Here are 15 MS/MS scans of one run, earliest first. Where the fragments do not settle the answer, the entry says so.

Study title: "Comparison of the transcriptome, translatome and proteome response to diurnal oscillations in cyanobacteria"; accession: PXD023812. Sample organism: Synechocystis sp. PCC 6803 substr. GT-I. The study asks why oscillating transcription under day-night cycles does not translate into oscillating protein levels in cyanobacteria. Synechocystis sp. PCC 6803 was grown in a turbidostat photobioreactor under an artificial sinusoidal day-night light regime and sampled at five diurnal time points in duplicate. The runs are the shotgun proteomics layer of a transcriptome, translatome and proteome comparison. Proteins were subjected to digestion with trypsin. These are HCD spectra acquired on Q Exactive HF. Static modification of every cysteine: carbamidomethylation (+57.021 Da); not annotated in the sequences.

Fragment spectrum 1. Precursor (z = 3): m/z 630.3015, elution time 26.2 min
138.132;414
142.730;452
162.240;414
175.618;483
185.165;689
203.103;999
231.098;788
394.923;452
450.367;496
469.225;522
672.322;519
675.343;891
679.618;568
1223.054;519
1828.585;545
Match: TEIMAHSPM(+15.99)VTTNSPTR
Conf.: tentative
Other contenders: TEIM(+15.99)AHSPMVTTNSPTR - speculative
Positional isomers that this scan does not fully resolve.
Annotated peaks (first sequence):
203.103: a2
231.098: b2
672.322: y12 2+
675.343: y6

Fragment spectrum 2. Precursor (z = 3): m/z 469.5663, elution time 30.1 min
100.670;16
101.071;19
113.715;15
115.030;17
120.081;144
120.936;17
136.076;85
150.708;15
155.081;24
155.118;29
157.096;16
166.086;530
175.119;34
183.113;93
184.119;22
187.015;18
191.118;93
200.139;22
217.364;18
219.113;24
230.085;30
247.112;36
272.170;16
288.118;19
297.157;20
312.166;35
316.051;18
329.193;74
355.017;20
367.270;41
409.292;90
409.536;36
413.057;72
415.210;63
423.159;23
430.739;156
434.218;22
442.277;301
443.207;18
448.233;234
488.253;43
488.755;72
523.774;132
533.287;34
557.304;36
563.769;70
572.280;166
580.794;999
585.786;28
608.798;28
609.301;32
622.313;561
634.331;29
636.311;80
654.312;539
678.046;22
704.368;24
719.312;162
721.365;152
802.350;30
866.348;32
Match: VM(+15.99)NADRFDLPRG
Conf.: firm
Annotated peaks:
120.081: imm F
183.113: b2-CH4SO
219.113: a2
247.112: b2
297.157: b3-CH4SO
312.166: y3-NH3
329.193: y3
430.739: y7 2+
442.277: y4
448.233: prec-CH4SO 3+
488.253: y8 2+
523.774: y9 2+
557.304: y5
572.280: y10-NH3 2+
580.794: y10 2+
622.313: y11-CH4SO 2+
654.312: y11 2+
704.368: y6

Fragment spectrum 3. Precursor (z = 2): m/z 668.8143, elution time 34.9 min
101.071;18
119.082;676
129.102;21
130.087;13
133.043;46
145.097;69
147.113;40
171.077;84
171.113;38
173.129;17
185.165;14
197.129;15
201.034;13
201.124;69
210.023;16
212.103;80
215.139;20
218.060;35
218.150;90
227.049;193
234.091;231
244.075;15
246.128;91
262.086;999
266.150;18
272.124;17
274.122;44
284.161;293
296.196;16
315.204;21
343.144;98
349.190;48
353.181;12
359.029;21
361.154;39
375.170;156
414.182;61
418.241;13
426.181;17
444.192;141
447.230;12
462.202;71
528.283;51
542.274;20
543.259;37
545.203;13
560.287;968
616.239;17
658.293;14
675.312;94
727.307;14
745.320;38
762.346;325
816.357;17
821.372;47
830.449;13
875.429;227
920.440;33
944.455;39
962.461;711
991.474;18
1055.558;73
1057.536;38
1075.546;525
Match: TCLSLSDPNMAK
Conf.: firm
Annotated peaks:
129.102: y1-H2O
130.087: y1-NH3
133.043: imm C(cam)
147.113: y1
201.124: y2-NH3
212.103: internal-PN
218.150: y2
234.091: a2
244.075: b2-H2O
246.128: internal-CL-CO
262.086: b2
274.122: internal-CL
343.144: internal-PNM
349.190: y3
361.154: internal-CLS
375.170: b3
414.182: internal-PNMA
444.192: b4-H2O
462.202: b4
543.259: y5-NH3
560.287: y5
658.293: y6-NH3
675.312: y6
745.320: y7-NH3
762.346: y7
875.429: y8
944.455: y9-H2O
962.461: y9
1057.536: y10-H2O
1075.546: y10

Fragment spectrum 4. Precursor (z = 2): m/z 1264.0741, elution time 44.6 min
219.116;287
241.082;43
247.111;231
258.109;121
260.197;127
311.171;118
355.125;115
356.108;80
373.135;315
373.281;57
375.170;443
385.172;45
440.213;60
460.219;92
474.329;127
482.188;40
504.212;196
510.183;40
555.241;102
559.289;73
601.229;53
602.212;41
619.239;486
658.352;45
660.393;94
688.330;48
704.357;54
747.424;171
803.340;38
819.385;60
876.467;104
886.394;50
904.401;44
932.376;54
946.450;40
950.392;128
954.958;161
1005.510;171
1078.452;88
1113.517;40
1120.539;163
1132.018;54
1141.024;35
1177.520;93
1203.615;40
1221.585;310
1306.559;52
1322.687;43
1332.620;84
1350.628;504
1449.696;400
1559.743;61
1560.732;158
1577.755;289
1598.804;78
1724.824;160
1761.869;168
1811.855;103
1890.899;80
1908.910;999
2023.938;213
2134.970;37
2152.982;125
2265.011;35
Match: M(+15.99)VQEDPSFQVETDEESGETIIK
Conf.: firm
Annotated peaks:
219.116: a2
247.111: b2
258.109: internal-QE
260.197: y2
311.171: b3-CH4SO
355.125: internal-QED-H2O
373.135: internal-QED
373.281: y3
375.170: b3
440.213: b4-CH4SO
460.219: internal-PSFQ
474.329: y4
504.212: b4
555.241: b5-CH4SO
559.289: internal-PSFQV
601.229: b5-H2O
602.212: b5-NH3
619.239: b5
660.393: y6
688.330: internal-PSFQVE
747.424: y7
876.467: y8
886.394: b8-CH4SO
932.376: b8-H2O
946.450: y17-NH3 2+
950.392: b8
954.958: y17 2+
1005.510: y9
1078.452: b9
1113.517: b10-CH4SO
1120.539: y10
1132.018: y20-H2O 2+
1141.024: y20 2+
1177.520: b10
1221.585: y11
1306.559: b11
1332.620: y12-H2O
1350.628: y12
1449.696: y13
1559.743: y14-H2O
1560.732: y14-NH3
1577.755: y14
1724.824: y15
1811.855: y16
1890.899: y17-H2O
1908.910: y17
2023.938: y18
2134.970: y19-H2O
2152.982: y19

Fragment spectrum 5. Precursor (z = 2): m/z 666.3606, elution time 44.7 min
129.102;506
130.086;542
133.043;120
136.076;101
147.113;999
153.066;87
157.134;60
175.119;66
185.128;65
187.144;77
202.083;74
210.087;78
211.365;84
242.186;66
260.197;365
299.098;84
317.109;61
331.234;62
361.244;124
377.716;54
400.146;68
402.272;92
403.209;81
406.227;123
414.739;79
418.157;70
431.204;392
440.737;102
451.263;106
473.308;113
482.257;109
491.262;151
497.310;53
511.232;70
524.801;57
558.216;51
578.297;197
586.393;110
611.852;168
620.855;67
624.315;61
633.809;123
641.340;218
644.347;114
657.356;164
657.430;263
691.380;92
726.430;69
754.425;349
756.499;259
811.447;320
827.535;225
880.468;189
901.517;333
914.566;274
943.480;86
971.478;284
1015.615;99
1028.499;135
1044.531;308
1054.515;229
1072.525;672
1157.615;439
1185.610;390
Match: GGSDTSAVALAAALK
Conf.: firm
Annotated peaks:
129.102: y1-H2O
130.086: y1-NH3
147.113: y1
157.134: internal-AL-CO
185.128: internal-AL
202.083: b3
242.186: y2-H2O
260.197: y2
299.098: b4-H2O
317.109: b4
331.234: y3
400.146: b5-H2O
402.272: y4
418.157: b5
473.308: y5
558.216: b7-H2O
586.393: y6
657.356: prec-H2O 2+
657.430: y7
756.499: y8
827.535: y9
914.566: y10
1015.615: y11
1044.531: a13
1054.515: b13-H2O
1072.525: b13
1157.615: a14
1185.610: b14

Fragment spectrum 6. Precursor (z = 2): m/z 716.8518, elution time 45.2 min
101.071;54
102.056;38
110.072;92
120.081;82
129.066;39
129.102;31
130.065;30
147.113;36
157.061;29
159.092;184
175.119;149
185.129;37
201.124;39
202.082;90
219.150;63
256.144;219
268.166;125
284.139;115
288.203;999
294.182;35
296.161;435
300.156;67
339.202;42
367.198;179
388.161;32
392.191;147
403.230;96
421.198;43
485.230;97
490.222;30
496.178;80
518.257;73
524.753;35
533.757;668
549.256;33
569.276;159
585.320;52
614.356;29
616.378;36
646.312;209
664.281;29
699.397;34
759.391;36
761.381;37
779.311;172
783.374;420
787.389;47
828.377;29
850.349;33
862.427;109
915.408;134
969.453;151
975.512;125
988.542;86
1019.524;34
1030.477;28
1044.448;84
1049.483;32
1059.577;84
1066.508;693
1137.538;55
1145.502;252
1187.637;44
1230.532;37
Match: (-17.03)-QALAPWHQDDLR
Conf.: firm
Annotated peaks:
101.071: imm Q
110.072: imm H
159.092: imm W
175.119: y1
185.129: internal-AL
256.144: internal-PW-CO
268.166: a3
284.139: internal-PW
288.203: y2
296.161: b3
339.202: a4
367.198: b4
392.191: y6 2+
403.230: y3
421.198: internal-PWH
485.230: y7 2+
496.178: internal-HQDD
518.257: y4
524.753: y8-H2O 2+
533.757: y8 2+
549.256: internal-PWHQ
569.276: y9 2+
646.312: y5
664.281: internal-PWHQD
759.391: a7
779.311: internal-PWHQDD
783.374: y6
787.389: b7
969.453: y7
1030.477: b9
1049.483: y8-NH3
1066.508: y8
1137.538: y9
1145.502: b10
Probably co-isolated: SNWESEEEFFK/2 at m/z 716.31, with y1 147.113, b2 202.082, y2 294.182, b3 388.161, y6 828.377, y7 915.408, y8 1044.448, y9 1230.532

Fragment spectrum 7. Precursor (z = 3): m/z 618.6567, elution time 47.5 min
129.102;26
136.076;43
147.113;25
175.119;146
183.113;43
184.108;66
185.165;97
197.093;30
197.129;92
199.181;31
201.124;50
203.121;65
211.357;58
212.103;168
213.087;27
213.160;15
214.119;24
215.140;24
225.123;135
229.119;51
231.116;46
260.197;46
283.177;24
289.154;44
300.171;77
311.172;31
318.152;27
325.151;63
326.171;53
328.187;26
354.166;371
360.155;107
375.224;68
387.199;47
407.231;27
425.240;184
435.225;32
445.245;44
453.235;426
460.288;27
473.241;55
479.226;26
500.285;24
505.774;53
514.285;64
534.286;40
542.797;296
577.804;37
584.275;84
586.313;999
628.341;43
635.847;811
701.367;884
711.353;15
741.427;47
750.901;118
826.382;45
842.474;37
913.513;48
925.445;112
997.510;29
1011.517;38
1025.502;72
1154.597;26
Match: (-17.03)-QLEVMVSGPGAGRETAIR
Conf.: firm
Annotated peaks:
175.119: y1
197.129: a2
201.124: internal-EV-CO
203.121: internal-VM-CO
212.103: internal-GPG
225.123: b2
229.119: internal-EV
231.116: internal-VM
326.171: a3
354.166: b3
387.199: internal-RET
425.240: a4
435.225: b4-H2O
453.235: b4
460.288: y4
473.241: internal-LEVM
505.774: y10-NH3 2+
514.285: y10 2+
534.286: y11-NH3 2+
542.797: y11 2+
577.804: y12-NH3 2+
584.275: b5
586.313: y12 2+
635.847: y13 2+
701.367: y14 2+
750.901: y15 2+
1154.597: y12-NH3

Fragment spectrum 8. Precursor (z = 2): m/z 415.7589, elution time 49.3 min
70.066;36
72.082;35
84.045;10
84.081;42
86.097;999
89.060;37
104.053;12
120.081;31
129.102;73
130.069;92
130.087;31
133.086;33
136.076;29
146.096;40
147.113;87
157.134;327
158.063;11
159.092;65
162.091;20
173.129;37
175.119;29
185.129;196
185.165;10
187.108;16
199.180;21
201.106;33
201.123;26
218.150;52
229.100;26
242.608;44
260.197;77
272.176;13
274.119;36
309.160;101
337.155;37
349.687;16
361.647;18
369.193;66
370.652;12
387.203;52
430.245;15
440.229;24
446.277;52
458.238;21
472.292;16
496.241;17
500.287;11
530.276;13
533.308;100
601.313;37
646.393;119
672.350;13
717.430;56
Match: LALSWLK
Conf.: firm
Annotated peaks:
84.081: imm K-NH3
86.097: imm L/I
129.102: y1-H2O
130.087: y1-NH3
147.113: y1
157.134: a2
159.092: imm W
173.129: internal-LS-CO
185.129: b2
201.123: internal-LS
260.197: y2
274.119: internal-SW
369.193: internal-LSW-H2O
387.203: internal-LSW
446.277: y3
458.238: internal-ALSW
500.287: internal-LSWL
533.308: y4
646.393: y5
717.430: y6

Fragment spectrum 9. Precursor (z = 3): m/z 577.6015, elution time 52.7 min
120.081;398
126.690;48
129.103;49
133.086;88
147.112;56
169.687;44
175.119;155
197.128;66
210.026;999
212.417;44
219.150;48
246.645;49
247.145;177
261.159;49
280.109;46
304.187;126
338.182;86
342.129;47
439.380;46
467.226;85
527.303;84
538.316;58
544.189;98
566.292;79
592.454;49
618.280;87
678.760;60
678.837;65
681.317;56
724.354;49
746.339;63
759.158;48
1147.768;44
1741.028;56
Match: VFIPDESDFDVEYR
Conf.: good
Annotated peaks:
120.081: imm F
175.119: y1
219.150: a2
247.145: b2
338.182: y2
342.129: internal-PDE
467.226: y3
544.189: internal-PDESD
566.292: y4
681.317: y5

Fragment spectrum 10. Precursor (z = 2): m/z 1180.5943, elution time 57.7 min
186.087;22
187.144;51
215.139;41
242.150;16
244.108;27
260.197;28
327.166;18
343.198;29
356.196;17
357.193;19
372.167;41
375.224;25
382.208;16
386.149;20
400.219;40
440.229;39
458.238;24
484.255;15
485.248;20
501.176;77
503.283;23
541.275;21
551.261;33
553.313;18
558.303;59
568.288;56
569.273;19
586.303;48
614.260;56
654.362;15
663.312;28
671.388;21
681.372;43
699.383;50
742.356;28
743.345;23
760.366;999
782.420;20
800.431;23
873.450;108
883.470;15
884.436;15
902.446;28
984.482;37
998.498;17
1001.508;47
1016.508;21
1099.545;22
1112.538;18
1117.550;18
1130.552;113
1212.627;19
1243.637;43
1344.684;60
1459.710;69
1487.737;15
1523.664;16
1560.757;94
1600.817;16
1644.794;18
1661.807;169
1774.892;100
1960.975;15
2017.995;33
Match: TLQGWLTTDTIEQIPCQDLK
Conf.: firm
Annotated peaks:
186.087: internal-QG
187.144: a2
215.139: b2
242.150: internal-LQ
244.108: internal-GW
260.197: y2
343.198: b3
357.193: internal-GWL
372.167: internal-QGW
375.224: y3
382.208: b4-H2O
386.149: internal-PCQ
400.219: b4
458.238: internal-GWLT
485.248: internal-LQGW
501.176: internal-PCQD
503.283: y4
558.303: a5
568.288: b5-H2O
569.273: b5-NH3
586.303: b5
614.260: internal-PCQDL
663.312: y5
671.388: a6
681.372: b6-H2O
699.383: b6
742.356: y6-H2O
743.345: y6-NH3
760.366: y6
782.420: b7-H2O
800.431: b7
873.450: y7
883.470: b8-H2O
984.482: y8-NH3
998.498: b9-H2O
1001.508: y8
1016.508: b9
1099.545: b10-H2O
1112.538: y9-H2O
1117.550: b10
1130.552: y9
1212.627: b11-H2O
1243.637: y10
1344.684: y11
1459.710: y12
1487.737: b13
1560.757: y13
1600.817: b14
1644.794: y14-NH3
1661.807: y14
1774.892: y15
1960.975: y16
2017.995: y17

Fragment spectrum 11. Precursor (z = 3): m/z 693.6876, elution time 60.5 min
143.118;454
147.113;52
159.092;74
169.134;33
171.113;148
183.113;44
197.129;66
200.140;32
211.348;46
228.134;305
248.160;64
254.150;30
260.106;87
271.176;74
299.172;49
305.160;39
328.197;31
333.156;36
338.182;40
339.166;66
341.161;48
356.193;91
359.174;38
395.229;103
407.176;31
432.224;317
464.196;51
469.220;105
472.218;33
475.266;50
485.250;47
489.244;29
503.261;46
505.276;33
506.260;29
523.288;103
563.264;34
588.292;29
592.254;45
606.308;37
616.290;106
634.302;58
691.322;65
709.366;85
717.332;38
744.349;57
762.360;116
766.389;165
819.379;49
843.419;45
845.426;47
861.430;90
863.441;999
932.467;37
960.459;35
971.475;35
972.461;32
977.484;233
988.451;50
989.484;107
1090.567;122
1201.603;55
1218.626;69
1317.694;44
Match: GIGAGFMQVQLNPGWQFTK
Conf.: firm
Annotated peaks:
143.118: a2
147.113: y1
159.092: imm W
171.113: b2
200.140: a3
228.134: b3
248.160: y2
260.106: internal-MQ
271.176: a4
299.172: b4
328.197: a5
333.156: internal-GAGF
338.182: b5-H2O
341.161: internal-PGW
356.193: b5
359.174: internal-MQV
395.229: y3
407.176: internal-FMQ
432.224: y7 2+
464.196: internal-GFMQ
469.220: internal-PGWQ
475.266: a6
485.250: b6-H2O
489.244: y8 2+
503.261: b6
505.276: y4-H2O
506.260: y4-NH3
523.288: y4
563.264: internal-WQFT
606.308: a7
616.290: b7-H2O
634.302: b7
709.366: y5
717.332: internal-PGWQFT
744.349: b8-H2O
762.360: b8
766.389: y6
843.419: b9-H2O
845.426: y7-H2O
861.430: b9
863.441: y7
960.459: y8-NH3
971.475: b10-H2O
972.461: b10-NH3
977.484: y8
989.484: b10
1090.567: y9
1201.603: y10-NH3
1218.626: y10
1317.694: y11

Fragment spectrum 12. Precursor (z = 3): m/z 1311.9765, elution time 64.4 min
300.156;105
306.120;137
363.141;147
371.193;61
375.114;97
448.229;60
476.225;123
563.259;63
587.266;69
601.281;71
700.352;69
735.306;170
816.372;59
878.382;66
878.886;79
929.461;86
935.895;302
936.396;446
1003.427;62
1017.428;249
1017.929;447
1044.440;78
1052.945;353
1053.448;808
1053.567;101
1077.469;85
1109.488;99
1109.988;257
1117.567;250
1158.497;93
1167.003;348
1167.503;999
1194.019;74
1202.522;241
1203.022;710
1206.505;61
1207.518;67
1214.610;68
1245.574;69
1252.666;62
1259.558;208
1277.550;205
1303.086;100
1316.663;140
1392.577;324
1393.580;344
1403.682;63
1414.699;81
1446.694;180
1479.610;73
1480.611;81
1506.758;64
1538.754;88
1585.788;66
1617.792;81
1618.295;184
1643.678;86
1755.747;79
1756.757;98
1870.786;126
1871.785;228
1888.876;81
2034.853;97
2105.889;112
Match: LISDGDVSAAISCAFSGTNIHALM(+15.99)GIGAAPEGVISAAAM(+15.99)R
Conf.: tentative
Annotated peaks:
601.281: b6
700.352: b7
929.461: b10
1053.567: y11-CH4SO
1117.567: y11
1252.666: y14-CH4SO
1316.663: y14
1414.699: y29-CH4SO 2+
1446.694: y29 2+
1506.758: y31-CH4SO 2+
1538.754: y31 2+
1585.788: y33-CH4SO 2+
1617.792: y33 2+
1618.295: y33 2+ isotope

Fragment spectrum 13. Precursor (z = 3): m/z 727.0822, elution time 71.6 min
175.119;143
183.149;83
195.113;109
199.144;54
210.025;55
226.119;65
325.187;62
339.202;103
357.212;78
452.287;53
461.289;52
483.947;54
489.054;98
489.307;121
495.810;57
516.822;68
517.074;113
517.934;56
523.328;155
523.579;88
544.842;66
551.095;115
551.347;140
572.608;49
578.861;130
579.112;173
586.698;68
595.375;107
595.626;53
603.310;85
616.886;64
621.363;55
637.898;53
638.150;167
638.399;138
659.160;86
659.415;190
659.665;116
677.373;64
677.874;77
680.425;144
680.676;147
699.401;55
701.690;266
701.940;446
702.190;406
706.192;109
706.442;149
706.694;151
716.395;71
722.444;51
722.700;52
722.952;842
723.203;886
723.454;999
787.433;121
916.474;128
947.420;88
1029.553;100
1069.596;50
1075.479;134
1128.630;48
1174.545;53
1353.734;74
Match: GISVLLTAAPQVLEALNDQVK
Conf.: good
Annotated peaks:
339.202: b4-H2O
357.212: b4
452.287: b5-H2O
603.310: y5
677.373: y12 2+
677.874: y12 2+ isotope
716.395: y6
787.433: y7
916.474: y8
1029.553: y9
1128.630: y10
1353.734: y12

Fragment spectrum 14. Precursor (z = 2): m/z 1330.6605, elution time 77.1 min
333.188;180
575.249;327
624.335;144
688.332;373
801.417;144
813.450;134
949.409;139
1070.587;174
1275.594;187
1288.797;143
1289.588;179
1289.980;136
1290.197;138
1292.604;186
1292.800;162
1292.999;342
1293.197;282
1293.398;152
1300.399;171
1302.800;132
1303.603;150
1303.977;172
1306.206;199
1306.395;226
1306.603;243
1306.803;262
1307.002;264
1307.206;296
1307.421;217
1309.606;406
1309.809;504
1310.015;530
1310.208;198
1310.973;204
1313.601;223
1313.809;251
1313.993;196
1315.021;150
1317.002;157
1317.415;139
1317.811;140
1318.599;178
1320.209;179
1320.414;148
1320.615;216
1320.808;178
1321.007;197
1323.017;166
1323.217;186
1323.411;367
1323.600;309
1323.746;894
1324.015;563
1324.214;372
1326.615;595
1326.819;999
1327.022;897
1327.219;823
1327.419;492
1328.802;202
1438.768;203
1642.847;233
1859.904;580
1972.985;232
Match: DAGLM(+15.99)ALLGCGFDPGVTGVFTAYALK
Conf.: good
Annotated peaks:
575.249: b6
624.335: b7-CH4SO
688.332: b7
801.417: b8
813.450: y7
1070.587: y10
1438.768: y14
1642.847: y16
1859.904: y18
1972.985: y19

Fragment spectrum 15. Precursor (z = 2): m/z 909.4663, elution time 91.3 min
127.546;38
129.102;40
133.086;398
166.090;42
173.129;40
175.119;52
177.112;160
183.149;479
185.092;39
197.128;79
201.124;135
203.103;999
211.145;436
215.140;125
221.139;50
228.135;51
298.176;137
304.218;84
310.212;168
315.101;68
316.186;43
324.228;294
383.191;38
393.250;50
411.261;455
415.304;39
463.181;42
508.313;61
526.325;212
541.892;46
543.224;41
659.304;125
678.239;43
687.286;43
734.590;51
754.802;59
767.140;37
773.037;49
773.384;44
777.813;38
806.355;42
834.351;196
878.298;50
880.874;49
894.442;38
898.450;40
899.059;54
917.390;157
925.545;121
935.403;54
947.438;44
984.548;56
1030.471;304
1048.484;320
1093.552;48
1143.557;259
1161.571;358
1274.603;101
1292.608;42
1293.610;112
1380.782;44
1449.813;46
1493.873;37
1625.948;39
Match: LTIFDEAEELMPILSP
Conf.: good
Annotated peaks:
173.129: internal-LS-CO
183.149: internal-PI-CO
185.092: y2-H2O
197.128: b2-H2O
201.124: internal-LS
203.103: y2
211.145: internal-PI
215.140: b2
298.176: y3-H2O
310.212: b3-H2O
316.186: y3
324.228: internal-PIL
411.261: y4-H2O
463.181: internal-FDEA
508.313: y5-H2O
526.325: y5
1030.471: b9-H2O
1048.484: b9
1143.557: b10-H2O
1161.571: b10
1274.603: b11-H2O
1292.608: b11